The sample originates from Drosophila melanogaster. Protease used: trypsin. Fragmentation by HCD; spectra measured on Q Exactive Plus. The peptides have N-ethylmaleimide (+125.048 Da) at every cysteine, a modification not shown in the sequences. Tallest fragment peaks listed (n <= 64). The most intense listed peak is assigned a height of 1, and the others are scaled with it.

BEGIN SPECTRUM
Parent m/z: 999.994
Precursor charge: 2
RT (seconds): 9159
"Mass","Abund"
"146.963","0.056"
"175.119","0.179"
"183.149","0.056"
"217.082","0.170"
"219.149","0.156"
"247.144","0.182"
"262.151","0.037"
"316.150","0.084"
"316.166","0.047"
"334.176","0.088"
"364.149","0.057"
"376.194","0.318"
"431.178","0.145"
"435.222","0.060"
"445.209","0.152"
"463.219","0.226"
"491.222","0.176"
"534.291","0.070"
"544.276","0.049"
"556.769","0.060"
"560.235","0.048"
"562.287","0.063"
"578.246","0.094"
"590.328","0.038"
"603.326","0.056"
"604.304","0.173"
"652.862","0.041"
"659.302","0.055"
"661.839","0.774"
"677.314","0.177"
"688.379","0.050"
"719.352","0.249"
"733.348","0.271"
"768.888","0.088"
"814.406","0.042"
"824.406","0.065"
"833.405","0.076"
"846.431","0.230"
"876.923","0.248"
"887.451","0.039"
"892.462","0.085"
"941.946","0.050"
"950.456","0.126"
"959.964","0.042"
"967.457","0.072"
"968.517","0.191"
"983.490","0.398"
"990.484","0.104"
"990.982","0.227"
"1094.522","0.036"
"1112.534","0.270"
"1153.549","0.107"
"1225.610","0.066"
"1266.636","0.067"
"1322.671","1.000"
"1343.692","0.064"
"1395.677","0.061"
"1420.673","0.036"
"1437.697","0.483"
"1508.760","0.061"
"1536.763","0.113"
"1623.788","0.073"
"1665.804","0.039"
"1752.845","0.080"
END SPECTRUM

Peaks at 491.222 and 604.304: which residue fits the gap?
The observed gap, 113.082, agrees with the residue mass of leucine or isoleucine (L/I), 113.084.

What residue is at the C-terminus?
It is arginine (R).

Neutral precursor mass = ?
Neutral mass: 1997.973 Da; formula: (m/z − 1.00728) × 2.

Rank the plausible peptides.
VFSEVDPIEHIEIDNSR
Match probability: 99%

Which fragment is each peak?
* 175.119 = y1
* 217.082 = internal SE
* 219.149 = a2
* 247.144 = b2
* 262.151 = y2
* 316.150 = internal SEV
* 316.166 = b3-H2O
* 334.176 = b3
* 364.149 = internal FSE
* 376.194 = y3
* 431.178 = internal SEVD
* 435.222 = a4
* 445.209 = b4-H2O
* 463.219 = b4
* 491.222 = y4
* 534.291 = a5
* 544.276 = b5-H2O
* 556.769 = y9++
* 562.287 = b5
* 590.328 = internal PIEHI
* 604.304 = y5
* 659.302 = b6-H2O
* 661.839 = y11++
* 677.314 = b6
* 719.352 = y12++
* 733.348 = y6
* 768.888 = y13++
* 824.406 = y14-H2O++
* 833.405 = y14++
* 846.431 = y7
* 876.923 = y15++
* 887.451 = b8
* 941.946 = y16-NH3++
* 950.456 = y16++
* 983.490 = y8
* 990.982 = precursor-H2O++
* 1094.522 = y9-H2O
* 1112.534 = y9
* 1153.549 = b10
* 1225.610 = y10
* 1266.636 = b11
* 1322.671 = y11
* 1395.677 = b12
* 1420.673 = y12-NH3
* 1437.697 = y12
* 1508.760 = b13
* 1536.763 = y13
* 1623.788 = b14
* 1665.804 = y14
* 1752.845 = y15

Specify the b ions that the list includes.
b2, b3, b4, b5, b6, b8, b10, b11, b12, b13 and b14.

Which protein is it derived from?
Nuclear pore complex protein Nup154 (Nup154, Q9V463), residues 250 to 266.